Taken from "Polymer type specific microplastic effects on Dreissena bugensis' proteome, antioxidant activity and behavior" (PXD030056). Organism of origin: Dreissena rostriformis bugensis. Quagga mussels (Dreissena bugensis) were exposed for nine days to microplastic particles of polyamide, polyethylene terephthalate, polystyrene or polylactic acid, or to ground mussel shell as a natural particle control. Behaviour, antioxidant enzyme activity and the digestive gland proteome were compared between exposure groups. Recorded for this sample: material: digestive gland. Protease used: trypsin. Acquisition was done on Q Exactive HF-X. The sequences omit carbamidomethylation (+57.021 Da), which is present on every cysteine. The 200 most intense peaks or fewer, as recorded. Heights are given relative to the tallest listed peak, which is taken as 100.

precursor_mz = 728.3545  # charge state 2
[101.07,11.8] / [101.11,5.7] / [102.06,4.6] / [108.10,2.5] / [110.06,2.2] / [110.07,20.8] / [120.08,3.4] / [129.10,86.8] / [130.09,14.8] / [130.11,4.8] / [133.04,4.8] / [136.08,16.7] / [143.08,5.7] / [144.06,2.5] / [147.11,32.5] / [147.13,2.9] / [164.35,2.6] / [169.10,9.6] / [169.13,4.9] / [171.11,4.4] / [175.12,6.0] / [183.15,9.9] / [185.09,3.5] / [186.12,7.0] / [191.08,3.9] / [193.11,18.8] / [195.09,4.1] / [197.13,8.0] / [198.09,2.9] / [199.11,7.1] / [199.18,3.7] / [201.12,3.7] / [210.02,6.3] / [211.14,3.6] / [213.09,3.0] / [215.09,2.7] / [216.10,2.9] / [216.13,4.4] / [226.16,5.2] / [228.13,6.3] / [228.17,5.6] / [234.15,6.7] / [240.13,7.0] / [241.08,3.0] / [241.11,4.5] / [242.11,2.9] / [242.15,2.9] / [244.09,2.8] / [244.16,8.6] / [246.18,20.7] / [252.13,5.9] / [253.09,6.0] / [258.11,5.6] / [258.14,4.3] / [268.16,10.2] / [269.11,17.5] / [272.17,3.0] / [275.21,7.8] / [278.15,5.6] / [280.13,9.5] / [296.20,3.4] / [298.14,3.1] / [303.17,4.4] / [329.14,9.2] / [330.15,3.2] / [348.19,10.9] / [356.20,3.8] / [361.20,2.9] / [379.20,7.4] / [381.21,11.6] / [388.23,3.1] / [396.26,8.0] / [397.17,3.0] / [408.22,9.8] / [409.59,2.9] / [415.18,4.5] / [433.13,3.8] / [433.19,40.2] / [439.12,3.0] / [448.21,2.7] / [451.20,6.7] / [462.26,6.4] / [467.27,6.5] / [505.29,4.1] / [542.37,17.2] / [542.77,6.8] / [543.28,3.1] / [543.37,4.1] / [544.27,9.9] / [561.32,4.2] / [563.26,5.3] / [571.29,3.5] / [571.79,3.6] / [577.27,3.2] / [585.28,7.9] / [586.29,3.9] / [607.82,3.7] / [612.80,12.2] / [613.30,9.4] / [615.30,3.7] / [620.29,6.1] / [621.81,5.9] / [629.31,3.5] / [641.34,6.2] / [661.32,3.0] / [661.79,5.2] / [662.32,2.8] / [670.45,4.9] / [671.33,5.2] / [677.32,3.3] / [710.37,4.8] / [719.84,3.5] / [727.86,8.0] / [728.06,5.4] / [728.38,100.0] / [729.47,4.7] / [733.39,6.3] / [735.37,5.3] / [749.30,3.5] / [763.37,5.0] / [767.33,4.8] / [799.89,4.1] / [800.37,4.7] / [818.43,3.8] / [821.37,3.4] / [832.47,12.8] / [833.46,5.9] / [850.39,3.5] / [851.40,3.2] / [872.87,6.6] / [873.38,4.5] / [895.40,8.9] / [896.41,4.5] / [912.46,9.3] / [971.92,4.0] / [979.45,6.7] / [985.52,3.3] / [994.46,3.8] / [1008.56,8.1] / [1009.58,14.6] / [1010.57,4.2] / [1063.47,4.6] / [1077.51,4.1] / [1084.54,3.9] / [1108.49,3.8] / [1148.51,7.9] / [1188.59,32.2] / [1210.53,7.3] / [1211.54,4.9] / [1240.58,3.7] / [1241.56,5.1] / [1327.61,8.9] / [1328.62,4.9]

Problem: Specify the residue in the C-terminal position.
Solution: K = lysine.

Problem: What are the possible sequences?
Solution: KSYCDIQVTDVK
Assignment confidence: 0.90
Could also be: none found

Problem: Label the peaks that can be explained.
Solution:
101.07	Q immonium
101.11	a1
129.10	y1-H2O
130.09	y1-NH3
130.11	y1-H2O M+1
133.04	C(cam) immonium
136.08	Y immonium
147.11	y1
199.11	b2-NH3
216.13	b2
228.17	y2-H2O
246.18	y2
379.20	b3
448.21	b7++
462.26	y4
561.32	y5
719.84	precursor-NH3++
767.33	b6
895.40	b7
896.41	b7 M+1
994.46	b8
1077.51	y9
1210.53	b10
1211.54	b10 M+1
1240.58	y10
1327.61	y11
1328.62	y11 M+1

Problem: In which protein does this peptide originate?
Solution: Coatomer subunit delta (DPMN_076445, A0A9D3YJ31, Dreissena polymorpha), residues 459 to 470.

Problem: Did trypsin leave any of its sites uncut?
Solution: After K1; 1 in total.

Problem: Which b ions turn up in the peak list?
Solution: b2, b3, b6, b7, b8 and b10.